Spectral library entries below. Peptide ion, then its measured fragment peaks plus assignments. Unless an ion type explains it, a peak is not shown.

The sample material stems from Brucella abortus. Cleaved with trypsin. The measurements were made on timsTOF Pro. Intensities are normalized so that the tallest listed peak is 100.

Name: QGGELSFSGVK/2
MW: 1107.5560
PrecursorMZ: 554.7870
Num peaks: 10
354.1393 7 b4-H2O
355.1234 10 b4-NH3
372.1534 5 b4
390.2348 7 y4
537.3047 52 y5
545.7836 100 precursor-H2O++
624.3325 42 y6
737.4232 27 y7
866.4646 9 y8
1108.5636 32 precursor
Match probability: 99%

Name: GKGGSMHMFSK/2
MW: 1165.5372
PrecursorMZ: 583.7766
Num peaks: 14
216.1351 5 y2-H2O
243.1463 9 b3
363.1991 3 y3-H2O
482.2078 3 y9-H2O++
510.7212 4 b10++
518.2316 4 b6
546.2610 4 y10-H2O++
555.2618 3 y10++
574.7727 6 precursor-H2O++
575.2700 11 precursor-NH3++
933.3992 14 b9
981.4318 37 y9
1020.4438 9 b10
1166.5477 100 precursor
Match probability: 99%